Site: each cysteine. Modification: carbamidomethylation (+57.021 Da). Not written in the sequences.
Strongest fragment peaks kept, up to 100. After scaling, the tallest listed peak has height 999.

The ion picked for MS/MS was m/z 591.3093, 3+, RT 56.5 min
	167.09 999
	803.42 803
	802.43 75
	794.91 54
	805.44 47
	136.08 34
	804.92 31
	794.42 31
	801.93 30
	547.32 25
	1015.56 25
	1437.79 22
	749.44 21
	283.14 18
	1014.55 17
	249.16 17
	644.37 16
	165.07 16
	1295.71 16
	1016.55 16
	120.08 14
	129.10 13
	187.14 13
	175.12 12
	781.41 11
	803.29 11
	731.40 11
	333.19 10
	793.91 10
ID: QGAELKAAEAEVELSAR, probability 55%; alternatively LQRRNSNPSAESVSAR, probability 5%
Another sequence also explains some of the peaks.
Measured neutral mass: 1770.906 Da
Interpreted peaks for the first candidate:
y1	175.12
y3	333.19
y15^2+	793.91
y7	803.42

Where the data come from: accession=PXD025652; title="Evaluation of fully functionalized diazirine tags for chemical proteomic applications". The sample comes from Homo sapiens. Digest: trypsin. Peptides were fragmented with HCD and the spectra were recorded on Orbitrap Fusion Lumos.